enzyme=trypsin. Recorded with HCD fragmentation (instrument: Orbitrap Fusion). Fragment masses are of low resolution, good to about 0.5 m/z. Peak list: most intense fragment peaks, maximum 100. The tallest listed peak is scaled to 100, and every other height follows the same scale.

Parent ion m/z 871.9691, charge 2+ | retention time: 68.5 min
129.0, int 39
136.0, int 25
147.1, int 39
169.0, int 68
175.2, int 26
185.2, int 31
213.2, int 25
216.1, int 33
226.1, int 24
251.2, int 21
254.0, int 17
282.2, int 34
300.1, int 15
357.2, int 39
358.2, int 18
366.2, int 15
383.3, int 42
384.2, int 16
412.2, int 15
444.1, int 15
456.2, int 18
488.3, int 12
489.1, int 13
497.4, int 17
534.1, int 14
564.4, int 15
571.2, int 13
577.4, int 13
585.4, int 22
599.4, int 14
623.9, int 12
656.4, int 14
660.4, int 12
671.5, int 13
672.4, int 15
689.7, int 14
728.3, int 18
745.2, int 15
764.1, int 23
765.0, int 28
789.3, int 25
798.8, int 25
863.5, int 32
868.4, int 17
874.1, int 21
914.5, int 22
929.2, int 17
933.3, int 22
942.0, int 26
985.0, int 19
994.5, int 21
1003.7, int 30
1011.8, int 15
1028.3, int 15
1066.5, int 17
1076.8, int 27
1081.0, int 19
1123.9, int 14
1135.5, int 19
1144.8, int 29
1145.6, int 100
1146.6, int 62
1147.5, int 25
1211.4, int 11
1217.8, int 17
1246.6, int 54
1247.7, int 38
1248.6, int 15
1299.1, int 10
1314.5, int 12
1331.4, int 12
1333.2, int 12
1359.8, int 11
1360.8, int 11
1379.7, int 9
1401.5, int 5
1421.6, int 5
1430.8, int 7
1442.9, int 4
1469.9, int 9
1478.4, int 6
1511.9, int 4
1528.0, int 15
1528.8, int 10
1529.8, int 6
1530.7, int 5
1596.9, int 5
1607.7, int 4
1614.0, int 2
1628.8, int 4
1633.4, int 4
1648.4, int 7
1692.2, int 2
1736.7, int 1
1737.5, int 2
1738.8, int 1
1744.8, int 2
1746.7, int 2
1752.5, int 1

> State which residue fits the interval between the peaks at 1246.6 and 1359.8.
It works out to 113.2, which fits leucine or isoleucine (L/I) (residue mass 113.1).

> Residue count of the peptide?
A total of 17 residues.

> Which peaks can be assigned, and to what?
147.1 -> y1 +K | 357.2 -> y3 +PI | 456.2 -> y4 +V | 660.4 -> y6 +GF | 1145.6 -> y11 | 1246.6 -> y12 +T | 623.9 -> y12^2 | 1359.8 -> y13 +I | 1430.8 -> y14 +A | 1528.0 -> y15 +P | 1628.8 -> y16 +T | 216.1 -> b2 +NT | 384.2 -> b4 +PA | 1596.9 -> b16 | 129.0 -> y1-H2O | 585.4 -> y5-H2O | 671.5 -> y13-H2O^2 | 366.2 -> b4-H2O | 1066.5 -> b11-NH3 | 1146.6 -> y11+i | 1247.7 -> y12+i | 1360.8 -> y13+i | 1528.8 -> y15+i

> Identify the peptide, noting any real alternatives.
NTPAITPDATTGFVPIK (very strong, 99%)

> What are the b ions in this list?
b2, b4 and b16.

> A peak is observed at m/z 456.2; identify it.
m/z: 456.2 | Ion: y4 | Description: the last 4 residues (VPIK), charge 1+

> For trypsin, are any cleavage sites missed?
Missed sites: 0.

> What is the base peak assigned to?
m/z 1145.6 = y11; the last 11 residues (PDATTGFVPIK), charge 1+.